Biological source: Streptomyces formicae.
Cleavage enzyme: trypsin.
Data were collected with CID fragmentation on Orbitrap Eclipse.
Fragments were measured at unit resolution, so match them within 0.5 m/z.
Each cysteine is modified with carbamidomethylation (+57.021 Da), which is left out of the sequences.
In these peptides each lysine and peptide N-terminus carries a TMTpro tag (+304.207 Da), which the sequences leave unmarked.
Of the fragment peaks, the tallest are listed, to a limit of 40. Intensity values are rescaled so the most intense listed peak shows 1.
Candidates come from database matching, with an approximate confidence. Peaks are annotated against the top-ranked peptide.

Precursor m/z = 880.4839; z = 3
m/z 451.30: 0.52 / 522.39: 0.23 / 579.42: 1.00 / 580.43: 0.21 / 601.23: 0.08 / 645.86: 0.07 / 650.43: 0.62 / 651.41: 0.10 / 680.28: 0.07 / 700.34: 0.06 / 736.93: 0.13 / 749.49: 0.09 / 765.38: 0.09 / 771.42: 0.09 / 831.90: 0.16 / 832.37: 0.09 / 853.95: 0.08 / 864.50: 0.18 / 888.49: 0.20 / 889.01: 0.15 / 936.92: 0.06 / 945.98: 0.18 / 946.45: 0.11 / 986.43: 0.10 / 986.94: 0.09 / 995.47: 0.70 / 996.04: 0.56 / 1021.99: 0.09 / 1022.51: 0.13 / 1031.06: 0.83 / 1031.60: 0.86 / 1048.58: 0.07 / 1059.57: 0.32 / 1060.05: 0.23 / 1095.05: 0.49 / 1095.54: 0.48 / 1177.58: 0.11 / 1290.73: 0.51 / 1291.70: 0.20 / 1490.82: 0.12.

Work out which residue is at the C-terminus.
Lysine, i.e. K.

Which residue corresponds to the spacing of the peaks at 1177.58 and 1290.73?
The difference is 113.15, which corresponds to leucine or isoleucine (L/I), residue mass 113.08.

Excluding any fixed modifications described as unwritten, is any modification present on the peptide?
None.

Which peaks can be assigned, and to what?
451.30: y1 +K
522.39: y2 +A
579.42: y3 +G
650.43: y4 +A
749.49: y5 +V
864.50: y6 +D
1048.58: b7
1177.58: b8 +E
1290.73: b9 +I
645.86: b9 2+
1490.82: b11 +SL
831.90: b13 2+ +DG
888.49: b14 2+ +L
945.98: b15 2+ +D
995.47: b16 2+ +V
1031.06: b17 2+ +A
1059.57: b18 2+ +G
1095.05: b19 2+ +A
700.34: b4-H2O
680.28: b10-H2O 2+
736.93: b11-H2O 2+
936.92: b15-H2O 2+
986.43: b16-H2O 2+
1021.99: b17-H2O 2+
580.43: y3 13C
651.41: y4 13C
1291.70: b9 13C

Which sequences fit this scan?
* LVNSSNEEISLDGLDVAGAK	almost certain